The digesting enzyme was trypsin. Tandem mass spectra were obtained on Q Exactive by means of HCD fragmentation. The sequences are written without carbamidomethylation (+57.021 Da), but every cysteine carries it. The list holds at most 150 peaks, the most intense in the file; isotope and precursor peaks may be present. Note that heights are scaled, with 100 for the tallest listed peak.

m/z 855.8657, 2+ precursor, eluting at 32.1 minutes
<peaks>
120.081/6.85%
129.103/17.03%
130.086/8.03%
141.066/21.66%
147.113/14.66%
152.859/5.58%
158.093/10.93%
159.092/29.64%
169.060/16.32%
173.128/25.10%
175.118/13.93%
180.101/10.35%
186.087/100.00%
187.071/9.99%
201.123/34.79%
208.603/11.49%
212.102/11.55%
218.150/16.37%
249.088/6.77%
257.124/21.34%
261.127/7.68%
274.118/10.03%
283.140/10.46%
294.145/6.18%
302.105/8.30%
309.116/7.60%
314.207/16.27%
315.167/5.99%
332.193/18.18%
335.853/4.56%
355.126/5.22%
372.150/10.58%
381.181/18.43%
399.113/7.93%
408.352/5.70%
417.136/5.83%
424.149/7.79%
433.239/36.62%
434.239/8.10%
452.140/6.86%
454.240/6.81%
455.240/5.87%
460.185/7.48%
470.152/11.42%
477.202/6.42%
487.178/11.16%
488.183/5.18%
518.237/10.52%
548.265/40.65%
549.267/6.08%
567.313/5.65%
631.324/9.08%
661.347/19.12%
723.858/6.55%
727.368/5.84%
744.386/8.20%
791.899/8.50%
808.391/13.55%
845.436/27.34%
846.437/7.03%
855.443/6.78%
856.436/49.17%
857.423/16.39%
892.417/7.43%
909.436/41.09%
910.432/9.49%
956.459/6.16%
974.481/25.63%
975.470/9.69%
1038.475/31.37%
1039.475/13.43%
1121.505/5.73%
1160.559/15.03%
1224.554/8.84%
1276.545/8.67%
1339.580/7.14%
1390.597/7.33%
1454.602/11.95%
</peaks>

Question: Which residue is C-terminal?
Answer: The residue is lysine (K).

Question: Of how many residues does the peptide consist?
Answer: Its length is 15 residues.

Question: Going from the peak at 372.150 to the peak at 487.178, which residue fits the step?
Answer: The spacing comes out at 115.028. That corresponds to aspartate (D), residue mass 115.027.

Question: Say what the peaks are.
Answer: {"147.113": "y1+ +K", "218.150": "y2+ +A", "332.193": "y3+ +N", "433.239": "y4+ +T", "548.265": "y5+ +D", "661.347": "y6+ +I", "808.391": "y7+ +M[+15.9949]", "909.436": "y8+ +T", "1038.475": "y9+ +E", "1224.554": "y10+ +W", "1339.580": "y11+ +D", "1454.602": "y12+ +D", "186.087": "b2+ +AN", "257.124": "b3+ +A", "372.150": "b4+ +D", "487.178": "b5+ +D", "129.103": "y1-H2O+", "130.086": "y1-NH3+", "201.123": "y2-NH3+", "315.167": "y3-NH3+", "744.386": "y7-CH4SO+", "845.436": "y8-CH4SO+", "892.417": "y8-NH3+", "974.481": "y9-CH4SO+", "1160.559": "y10-CH4SO+", "169.060": "b2-NH3+", "355.126": "b4-NH3+", "470.152": "b5-NH3+", "158.093": "a2+", "187.071": "int(AD)", "249.088": "int(TM[+15.9949])", "261.127": "int(M[+15.9949]I)", "477.202": "int(TM[+15.9949]ID)", "159.092": "imm W", "434.239": "y4+ 13C", "488.183": "b5+ 13C", "549.267": "y5+ 13C", "846.437": "y8-CH4SO+ 13C", "910.432": "y8+ 13C", "1039.475": "y9+ 13C"}

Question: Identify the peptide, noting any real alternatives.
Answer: {"ANADDWETM[+15.9949]IDTNAK": "near certain"}